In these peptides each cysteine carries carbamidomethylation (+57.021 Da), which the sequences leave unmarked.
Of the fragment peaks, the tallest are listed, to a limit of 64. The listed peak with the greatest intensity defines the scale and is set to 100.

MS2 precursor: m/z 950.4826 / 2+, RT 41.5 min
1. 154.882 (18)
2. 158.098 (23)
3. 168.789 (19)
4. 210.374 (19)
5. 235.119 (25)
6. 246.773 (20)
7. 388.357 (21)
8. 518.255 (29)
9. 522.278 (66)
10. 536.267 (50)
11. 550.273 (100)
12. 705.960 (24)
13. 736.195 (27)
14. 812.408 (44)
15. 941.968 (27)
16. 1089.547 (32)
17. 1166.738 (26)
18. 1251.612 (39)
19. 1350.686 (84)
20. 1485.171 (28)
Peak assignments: [(550.273, "b6"), (1350.686, "y12"), (522.278, "a6"), (536.267, "y5"), (812.408, "y7"), (1251.612, "b12"), (518.255, "y5-H2O"), (941.968, "precursor-NH3++"), (235.119, "int(HP)")]
Hits:
  AAVGNHPVQDVYLSSNTK [uncertain]
Observed mass: 1898.951 Da

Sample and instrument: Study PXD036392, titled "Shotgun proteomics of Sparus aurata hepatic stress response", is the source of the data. organism=Sparus aurata. Cleavage enzyme: trypsin. The instrument was Q Exactive.